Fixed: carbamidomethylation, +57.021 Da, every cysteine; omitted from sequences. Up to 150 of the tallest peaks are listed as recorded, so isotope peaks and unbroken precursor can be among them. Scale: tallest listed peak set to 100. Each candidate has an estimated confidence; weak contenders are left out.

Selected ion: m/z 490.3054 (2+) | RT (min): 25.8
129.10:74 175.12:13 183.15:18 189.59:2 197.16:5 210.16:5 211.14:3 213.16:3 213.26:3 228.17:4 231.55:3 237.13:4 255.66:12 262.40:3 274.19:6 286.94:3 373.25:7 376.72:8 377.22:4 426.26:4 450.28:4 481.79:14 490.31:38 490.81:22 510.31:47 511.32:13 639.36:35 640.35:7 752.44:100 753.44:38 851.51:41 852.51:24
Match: KVLEHVVR (confidence 99%)
PTMs: none | Calculated monoisotopic mass: 978.5974 Da | Explained intensity: 78% | Bond coverage: 7 of 7 | Observed mass: 978.596 Da | Order not shown by the fragments: none
Annotated peaks:
175.12 y1
210.16 b2-H2O
211.14 b2-NH3
213.16 int. VL
228.17 b2
237.13 int. HV
255.66 y4++
274.19 y2
373.25 y3
376.72 y6++
377.22 y6++ M+1
426.26 y7++
481.79 p-NH3++
490.31 p++
490.81 p++ M+1
510.31 y4
511.32 y4 M+1
639.36 y5
752.44 y6
753.44 y6 M+1
851.51 y7
852.51 y7 M+1

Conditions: Organism of origin: Homo sapiens. The spectra were recorded with HCD fragmentation.